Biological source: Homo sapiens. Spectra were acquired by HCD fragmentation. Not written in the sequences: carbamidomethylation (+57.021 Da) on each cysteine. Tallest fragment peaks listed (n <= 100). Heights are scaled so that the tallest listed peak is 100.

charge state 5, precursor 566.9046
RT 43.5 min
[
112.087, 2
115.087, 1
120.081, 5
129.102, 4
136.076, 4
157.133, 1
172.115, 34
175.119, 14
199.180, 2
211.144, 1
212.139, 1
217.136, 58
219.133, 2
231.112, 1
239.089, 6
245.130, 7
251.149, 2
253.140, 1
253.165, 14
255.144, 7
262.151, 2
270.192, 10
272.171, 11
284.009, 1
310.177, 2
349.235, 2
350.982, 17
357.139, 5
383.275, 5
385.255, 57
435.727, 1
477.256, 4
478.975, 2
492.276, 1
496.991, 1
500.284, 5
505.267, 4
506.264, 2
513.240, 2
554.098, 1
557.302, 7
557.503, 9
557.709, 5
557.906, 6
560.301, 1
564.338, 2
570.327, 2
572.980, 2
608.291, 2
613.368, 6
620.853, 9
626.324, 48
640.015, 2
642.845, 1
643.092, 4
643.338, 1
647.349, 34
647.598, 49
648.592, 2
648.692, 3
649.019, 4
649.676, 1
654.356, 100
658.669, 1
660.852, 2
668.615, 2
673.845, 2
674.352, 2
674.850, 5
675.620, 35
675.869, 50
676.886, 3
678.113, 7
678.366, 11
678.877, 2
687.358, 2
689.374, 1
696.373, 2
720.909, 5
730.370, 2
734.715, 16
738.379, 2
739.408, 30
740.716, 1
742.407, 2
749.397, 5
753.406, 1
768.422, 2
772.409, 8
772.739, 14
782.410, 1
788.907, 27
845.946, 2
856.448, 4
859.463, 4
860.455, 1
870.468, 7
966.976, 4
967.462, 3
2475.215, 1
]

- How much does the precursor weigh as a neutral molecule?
  A neutral mass of 2829.487 Da follows from (m/z − 1.00728) × 5.

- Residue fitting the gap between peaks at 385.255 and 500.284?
  The spacing comes out at 115.029. That corresponds to aspartate (D), residue mass 115.027.

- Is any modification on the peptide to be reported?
  None.

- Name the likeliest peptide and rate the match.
  MILRPGSDSRNYSITIRQEIDIPR
Confidence: 0.99

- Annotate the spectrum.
    112.087 immonium R-NH3
  136.076 immonium Y
  175.119 y1
  217.136 a2
  245.130 b2
  255.144 y2-NH3
  272.171 y2
  357.139 internal PGSD
  383.275 internal ILR
  385.255 y3
  435.727 b8^2
  500.284 y4
  505.267 y8-NH3^2
  557.302 b10^2
  570.327 y9^2
  613.368 y5
  620.853 y10^2
  654.356 b17^3
  720.909 y12^2
  740.716 y19^3
  742.407 y6
  859.463 y14^2
  870.468 y7

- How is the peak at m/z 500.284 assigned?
  Peak at m/z 500.284, assigned y4: the last 4 residues (DIPR), charge 1+.